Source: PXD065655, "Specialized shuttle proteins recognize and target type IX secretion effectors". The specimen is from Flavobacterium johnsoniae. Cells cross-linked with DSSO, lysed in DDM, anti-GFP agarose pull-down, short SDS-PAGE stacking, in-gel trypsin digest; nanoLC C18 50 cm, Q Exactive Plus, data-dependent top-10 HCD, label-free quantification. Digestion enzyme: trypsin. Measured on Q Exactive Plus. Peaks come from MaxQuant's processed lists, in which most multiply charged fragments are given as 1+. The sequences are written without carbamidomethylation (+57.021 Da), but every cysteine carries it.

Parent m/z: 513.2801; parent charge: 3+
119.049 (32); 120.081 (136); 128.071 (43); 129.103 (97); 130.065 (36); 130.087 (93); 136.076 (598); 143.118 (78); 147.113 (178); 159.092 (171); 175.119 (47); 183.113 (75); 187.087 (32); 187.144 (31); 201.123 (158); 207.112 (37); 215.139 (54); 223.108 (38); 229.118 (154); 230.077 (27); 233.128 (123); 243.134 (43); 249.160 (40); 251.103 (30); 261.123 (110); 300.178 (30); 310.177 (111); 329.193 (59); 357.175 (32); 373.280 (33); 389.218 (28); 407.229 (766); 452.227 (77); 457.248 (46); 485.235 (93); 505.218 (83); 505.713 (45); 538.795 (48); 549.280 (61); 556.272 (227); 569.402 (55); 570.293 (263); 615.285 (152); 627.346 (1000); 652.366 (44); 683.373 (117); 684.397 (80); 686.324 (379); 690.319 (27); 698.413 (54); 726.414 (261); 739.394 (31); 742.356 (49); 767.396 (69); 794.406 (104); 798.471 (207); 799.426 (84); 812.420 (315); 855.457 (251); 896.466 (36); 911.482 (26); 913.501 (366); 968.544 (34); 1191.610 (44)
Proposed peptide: ERLDLVELYPYK 0.98
Modifications: none
Calculated mass: 1536.8188 Da
Matched intensity: 59%
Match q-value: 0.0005
Protein: beta-N-acetylhexosaminidase (SAMN05444388_102381, A0A1M5J4G6)
Peaks accounted for: 627.346 [b5], 407.229 [y3], 136.076 [Imm-Y], 812.420 [y6], 570.293 [y4], 726.414 [b6], 855.457 [b7], 147.113 [y1], 201.123 [LD-CO internal], 229.118 [LD internal], 233.128 [YP-CO internal], 683.373 [y5], 310.177 [y2], 261.123 [YP internal], 794.406 [y6-H2O], 129.103 [y1-H2O], 130.087 [y1-NH3], 215.139 [EL-CO internal], 243.134 [EL internal], 968.544 [b8], 389.218 [y3-H2O], 911.482 [y7]